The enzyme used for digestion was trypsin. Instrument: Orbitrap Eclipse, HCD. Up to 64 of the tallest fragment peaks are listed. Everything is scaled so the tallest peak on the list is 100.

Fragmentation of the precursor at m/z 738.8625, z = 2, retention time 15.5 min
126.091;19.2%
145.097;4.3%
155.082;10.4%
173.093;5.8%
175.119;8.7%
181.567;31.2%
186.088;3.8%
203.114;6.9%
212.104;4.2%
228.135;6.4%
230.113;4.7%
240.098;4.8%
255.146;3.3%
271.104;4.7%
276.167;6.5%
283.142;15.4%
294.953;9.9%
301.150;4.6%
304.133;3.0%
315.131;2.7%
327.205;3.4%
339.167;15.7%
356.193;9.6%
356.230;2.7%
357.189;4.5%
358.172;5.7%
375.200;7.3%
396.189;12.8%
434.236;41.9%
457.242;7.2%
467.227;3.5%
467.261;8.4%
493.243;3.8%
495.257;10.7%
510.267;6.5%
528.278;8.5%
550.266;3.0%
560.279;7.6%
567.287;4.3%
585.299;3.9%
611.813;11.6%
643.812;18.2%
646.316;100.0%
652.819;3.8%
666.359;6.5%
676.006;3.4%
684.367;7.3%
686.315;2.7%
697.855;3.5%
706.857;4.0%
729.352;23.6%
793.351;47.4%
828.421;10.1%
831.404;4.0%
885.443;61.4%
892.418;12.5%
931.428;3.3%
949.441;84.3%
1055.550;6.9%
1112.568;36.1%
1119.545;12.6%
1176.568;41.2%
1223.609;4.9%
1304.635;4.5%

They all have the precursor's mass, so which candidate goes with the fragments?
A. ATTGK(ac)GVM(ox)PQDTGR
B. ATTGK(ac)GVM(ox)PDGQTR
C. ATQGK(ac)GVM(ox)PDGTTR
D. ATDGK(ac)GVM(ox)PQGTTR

Option C. Ion types: b and y; matched: 4 for A, 5 for B, 19 for C and 6 for D.

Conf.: 99%
Fragment matches: 175.119 [y(1)]; 276.167 [y(2)]; 434.236 [y(4)]; 646.316 [y(6)]; 793.351 [y(7)]; 892.418 [y(8)]; 949.441 [y(9)]; 1119.545 [y(10)]; 560.279 [y(10)^2]; 1176.568 [y(11)]; 1304.635 [y(12)]; 652.819 [y(12)^2]; 173.093 [b(2)]; 301.150 [b(3)]; 358.172 [b(4)]; 528.278 [b(5)]; 585.299 [b(6)]; 684.367 [b(7)]; 831.404 [b(8)]; 729.352 [y(7)-64]; 828.421 [y(8)-64]; 885.443 [y(9)-64]; 931.428 [y(9)-18]; 1055.550 [y(10)-64]; 1112.568 [y(11)-64]; 643.812 [y(12)-18^2]; 155.082 [b(2)-18]; 283.142 [b(3)-18]; 510.267 [b(5)-18]; 567.287 [b(6)-18]; 666.359 [b(7)-18]; 145.097 [a(2)]; 706.857 [parent-64^2]; 186.088 [QG internal]; 212.104 [TQ-18 internal]; 228.135 [GK(ac) internal]; 230.113 [TQ internal]; 304.133 [GVM(ox) internal]; 327.205 [K(ac)GV internal]; 356.193 [QGK(ac) internal]; 457.242 [TQGK(ac) internal]; 126.091 [imm(K(ac)-17)]